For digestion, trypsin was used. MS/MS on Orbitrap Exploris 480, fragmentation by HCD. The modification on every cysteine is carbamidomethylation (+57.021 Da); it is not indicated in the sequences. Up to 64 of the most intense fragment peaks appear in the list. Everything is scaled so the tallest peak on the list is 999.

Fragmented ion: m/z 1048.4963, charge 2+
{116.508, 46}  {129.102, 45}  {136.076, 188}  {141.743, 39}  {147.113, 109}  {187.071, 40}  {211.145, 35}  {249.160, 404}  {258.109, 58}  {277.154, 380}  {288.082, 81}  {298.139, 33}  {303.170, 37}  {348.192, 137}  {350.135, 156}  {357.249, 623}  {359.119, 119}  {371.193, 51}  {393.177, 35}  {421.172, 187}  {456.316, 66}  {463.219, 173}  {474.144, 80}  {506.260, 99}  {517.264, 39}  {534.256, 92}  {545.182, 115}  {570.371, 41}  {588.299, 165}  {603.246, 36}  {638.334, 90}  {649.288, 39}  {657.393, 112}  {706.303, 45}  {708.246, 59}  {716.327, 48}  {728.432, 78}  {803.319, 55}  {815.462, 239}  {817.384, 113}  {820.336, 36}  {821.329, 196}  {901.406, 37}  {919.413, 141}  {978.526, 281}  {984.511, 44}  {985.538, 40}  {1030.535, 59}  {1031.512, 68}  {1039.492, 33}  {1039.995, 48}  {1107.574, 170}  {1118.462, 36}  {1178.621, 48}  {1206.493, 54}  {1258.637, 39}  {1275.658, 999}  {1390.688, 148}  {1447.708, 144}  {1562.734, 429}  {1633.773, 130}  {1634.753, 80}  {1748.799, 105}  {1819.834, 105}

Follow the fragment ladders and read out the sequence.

Precursor m/z 1048.4963, charge 2+, neutral mass 2094.978 Da.

y ions, from the C-terminus, starting at water plus a proton (19.018):
y1 147.113: +128.095 = K
y3 357.249: +210.136 = possibly L/I + P
y4 456.316: +99.067 = V
y6 657.393: +201.077 = possibly N + S
y7 728.432: +71.039 = A
y8 815.462: +87.030 = S
y9 978.526: +163.064 = Y
y10 1107.574: +129.048 = E
y12 1275.658: +168.084 = possibly A + P
y13 1390.688: +115.030 = D
y14 1447.708: +57.020 = G
y15 1562.734: +115.026 = a mass that would fit D
y16 1633.773: +71.039 = A
y17 1748.799: +115.026 = D
y18 1819.834: +71.035 = A
What is left from the last y ion to MH+: 276.15 = possibly L/I + Y

b series | from N-terminus | start H+ (1.007):
b2 277.154: +276.147 = possibly L/I + Y
b3 348.192: +71.038 = A
b4 463.219: +115.027 = D
b5 534.256: +71.037 = A
b6 649.288: +115.032 = a mass that would fit D
b7 706.303: +57.015 = G
b8 821.329: +115.026 = D
b? 1118.462: +297.133 = unidentified residues

The steps fix {276.147}ADA{115.032}GD{168.084}EYSA{201.077}V{210.136}K, where a mass stands for residues that they leave open.

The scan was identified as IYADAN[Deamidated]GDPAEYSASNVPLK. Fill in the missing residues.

276.147 Da is IY, whose residues add up to 276.147.
115.032 Da is N[Deamidated], whose residues add up to 115.027.
168.084 Da is PA, whose residues add up to 168.090.
201.077 Da is SN, whose residues add up to 201.075.
210.136 Da is PL, whose residues add up to 210.137.
Its calculated mass is 2094.975 Da, and the precursor gives 2094.978.

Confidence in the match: near certain, 99%
Interpreted peaks:
ion	m/z
y1	147.113
y3	357.249
y4	456.316
y6	657.393
y7	728.432
y8	815.462
y9	978.526
y10	1107.574
y12	1275.658
y12(2+)	638.334
y13	1390.688
y14	1447.708
y15	1562.734
y16	1633.773
y16(2+)	817.384
y17	1748.799
y18	1819.834
b2	277.154
b3	348.192
b4	463.219
b5	534.256
b6	649.288
b7	706.303
b8	821.329
b11	1118.462
y1-H2O	129.102
y12-NH3	1258.637
b8-H2O	803.319
a2	249.160
a5	506.260
parent-H2O(2+)	1039.492
AD internal	187.071
PL internal	211.145
ADA internal	258.109
N[Deamidated]GD internal	288.082
PAE internal	298.139
YAD internal	350.135
DAN[Deamidated]G internal	359.119
YADA internal	421.172
Imm-Y	136.076
parent-H2O(2+) iso1	1039.995